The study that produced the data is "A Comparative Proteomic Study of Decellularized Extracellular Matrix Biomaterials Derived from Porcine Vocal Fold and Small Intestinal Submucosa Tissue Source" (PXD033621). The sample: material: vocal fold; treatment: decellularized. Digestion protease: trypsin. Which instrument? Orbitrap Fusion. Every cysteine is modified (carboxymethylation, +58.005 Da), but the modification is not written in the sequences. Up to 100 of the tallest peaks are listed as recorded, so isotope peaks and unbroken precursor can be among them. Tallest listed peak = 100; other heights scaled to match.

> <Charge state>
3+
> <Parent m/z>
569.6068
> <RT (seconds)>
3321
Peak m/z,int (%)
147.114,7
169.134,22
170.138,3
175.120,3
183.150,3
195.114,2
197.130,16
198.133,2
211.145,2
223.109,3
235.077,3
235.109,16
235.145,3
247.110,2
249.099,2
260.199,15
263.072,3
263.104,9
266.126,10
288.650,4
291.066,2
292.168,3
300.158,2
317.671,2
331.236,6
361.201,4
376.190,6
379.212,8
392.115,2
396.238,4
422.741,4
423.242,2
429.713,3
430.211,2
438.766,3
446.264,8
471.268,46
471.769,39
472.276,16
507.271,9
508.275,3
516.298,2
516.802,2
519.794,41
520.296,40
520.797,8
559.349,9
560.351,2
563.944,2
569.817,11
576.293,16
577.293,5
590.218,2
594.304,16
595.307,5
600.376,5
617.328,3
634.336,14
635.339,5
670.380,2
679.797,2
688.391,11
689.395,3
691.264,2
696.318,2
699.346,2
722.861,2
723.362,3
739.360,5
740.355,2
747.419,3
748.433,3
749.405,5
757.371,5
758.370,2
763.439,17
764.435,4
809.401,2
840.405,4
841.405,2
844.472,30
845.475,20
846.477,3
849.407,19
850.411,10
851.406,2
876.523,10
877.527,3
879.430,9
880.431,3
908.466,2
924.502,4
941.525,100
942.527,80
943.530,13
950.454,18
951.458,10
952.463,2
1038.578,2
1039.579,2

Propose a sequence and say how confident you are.
HQIQSYTCEIDALK - 0.99

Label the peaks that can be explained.
mz,ion
147.11,y1
249.10,b2-NH3
260.20,y2
266.13,b2
288.65,b5-H2O++
300.16,internal-IDA
331.24,y3
361.20,b3-H2O
379.21,b3
392.12,internal-TCE
429.71,b7++
430.21,b7++ isotope
446.26,y4
507.27,b4
508.28,b4 isotope
559.35,y5
560.35,y5 isotope
576.29,b5-H2O
577.29,b5-H2O isotope
594.30,b5
595.31,b5 isotope
670.38,y6-H2O
679.80,b11-H2O++
688.39,y6
689.40,y6 isotope
739.36,b6-H2O
757.37,b6
758.37,b6 isotope
840.41,b7-H2O
841.41,b7-H2O isotope
849.41,y7
850.41,y7 isotope
950.45,y8
951.46,y8 isotope
952.46,y8 2nd isotope
Likely interfering peptide: VPPPLPQFSR, charge 2, m/z 569.32; its peaks: y1 175.12, b2 197.13, y5 634.34, y6 747.42, y7 844.47, y8 941.53, y9 1038.58